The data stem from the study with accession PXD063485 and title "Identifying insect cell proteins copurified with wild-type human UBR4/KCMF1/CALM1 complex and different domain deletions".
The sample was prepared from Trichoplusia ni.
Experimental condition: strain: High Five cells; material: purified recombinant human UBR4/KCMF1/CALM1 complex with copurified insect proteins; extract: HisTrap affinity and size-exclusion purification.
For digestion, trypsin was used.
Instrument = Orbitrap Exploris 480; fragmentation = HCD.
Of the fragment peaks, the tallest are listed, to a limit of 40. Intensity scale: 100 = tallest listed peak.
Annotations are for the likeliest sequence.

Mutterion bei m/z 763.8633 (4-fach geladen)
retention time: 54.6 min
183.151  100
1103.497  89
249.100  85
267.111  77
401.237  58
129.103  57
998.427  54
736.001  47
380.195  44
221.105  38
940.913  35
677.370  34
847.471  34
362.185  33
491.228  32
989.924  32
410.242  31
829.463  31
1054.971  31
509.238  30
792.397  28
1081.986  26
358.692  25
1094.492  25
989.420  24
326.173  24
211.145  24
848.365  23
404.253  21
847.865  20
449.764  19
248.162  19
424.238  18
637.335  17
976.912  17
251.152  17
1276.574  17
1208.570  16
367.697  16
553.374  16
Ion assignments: y1-H2O = 129.103, int(PI-CO) = 183.151, int(PI) = 211.145, y2 = 248.162, b2-H2O = 249.100, int(HL) = 251.152, b2 = 267.111, int(PID) = 326.173, b6-H2O^2 = 358.692, b3-H2O = 362.185, b6^2 = 367.697, b3 = 380.195, y4 = 404.253, b7^2 = 424.238, b4-H2O = 491.228, b4 = 509.238, b5 = 637.335, y6 = 677.370, y7 = 792.397, b7-H2O = 829.463, b7 = 847.471, y14^2 = 847.865, y14^2 isotope = 848.365, y16^2 = 940.913, y17-H2O^2 = 989.420, y17-H2O^2 isotope = 989.924, y17^2 = 998.427, y18^2 = 1054.971, y19-H2O^2 = 1094.492, y19^2 = 1103.497, y21^2 = 1208.570
ID: EHLEKPIPIDSVFTQDEMIDC(cam)IGVTK with a calcium ion in place of two protons (+37.947 Da) (unlocalised)
ID confidence: 90%
Protein: 60S ribosomal protein L3 (LOC113506956, A0A7E5WYP5); Protein positions: 199-224; Taxon: Trichoplusia ni; Measured neutral mass: 3051.424 Da